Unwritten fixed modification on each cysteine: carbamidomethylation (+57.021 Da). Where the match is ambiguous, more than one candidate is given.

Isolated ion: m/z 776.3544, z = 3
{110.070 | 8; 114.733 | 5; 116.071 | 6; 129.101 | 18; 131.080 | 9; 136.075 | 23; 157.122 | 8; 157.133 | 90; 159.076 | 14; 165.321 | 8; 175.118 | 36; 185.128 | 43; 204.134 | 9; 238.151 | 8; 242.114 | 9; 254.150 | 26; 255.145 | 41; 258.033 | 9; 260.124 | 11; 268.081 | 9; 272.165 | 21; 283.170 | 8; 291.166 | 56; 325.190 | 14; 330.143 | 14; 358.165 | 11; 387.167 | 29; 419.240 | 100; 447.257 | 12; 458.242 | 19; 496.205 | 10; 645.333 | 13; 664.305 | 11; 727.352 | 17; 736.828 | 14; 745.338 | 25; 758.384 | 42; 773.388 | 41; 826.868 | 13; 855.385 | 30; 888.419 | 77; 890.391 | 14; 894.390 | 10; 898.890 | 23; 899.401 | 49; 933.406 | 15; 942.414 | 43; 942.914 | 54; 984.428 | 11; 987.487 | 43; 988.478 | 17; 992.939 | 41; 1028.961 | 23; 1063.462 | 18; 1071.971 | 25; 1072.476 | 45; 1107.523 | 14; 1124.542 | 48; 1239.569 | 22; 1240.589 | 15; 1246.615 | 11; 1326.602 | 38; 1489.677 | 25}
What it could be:
- ALSATSSGYYSDHVDQNEQVR (secure)
Mods: none | Elemental formula: C97H147N29O38 | Theoretical neutral mass: 2326.0462 Da | Precursor error: -2.1 ppm | Explained intensity: 63% | Cleavages seen: 16 of 20 | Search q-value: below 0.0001 | Taxon: Toxoplasma gondii | Neutral mass: 2326.041 Da | Residues the ladder does not order: A1-L2, E18-V20
Matched peaks: 175.118 y1, 645.333 y5, 773.388 y6, 888.419 y7, 987.487 y8, 1124.542 y9, 1239.569 y10, 1326.602 y11, 1489.677 y12, 745.338 y12++, 826.868 y13++, 855.385 y14++, 942.414 y16++, 992.939 y17++, 1071.971 y19++, 185.128 b2, 272.165 b3, 898.890 b17++, 1107.523 y9-NH3, 736.828 y12-NH3++, 933.406 y16-H2O++, 984.428 y17-NH3++, 1063.462 y19-NH3++, 254.150 b3-H2O, 325.190 b4-H2O, 890.391 b17-NH3++, 157.133 a2, 131.080 internal SA-CO, 159.076 internal SA, 242.114 internal SAT-H2O, 260.124 internal SAT, 110.070 imm H, 136.075 imm Y, 942.914 y16++ iso1, 1072.476 y19++ iso1

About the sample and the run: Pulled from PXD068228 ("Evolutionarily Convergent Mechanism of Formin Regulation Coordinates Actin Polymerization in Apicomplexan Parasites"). The sample under study is from Toxoplasma gondii ME49. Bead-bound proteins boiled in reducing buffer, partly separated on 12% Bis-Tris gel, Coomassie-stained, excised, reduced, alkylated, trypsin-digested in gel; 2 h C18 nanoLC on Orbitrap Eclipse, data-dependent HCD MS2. Protein digestion was performed with trypsin. The instrument used was Orbitrap Eclipse.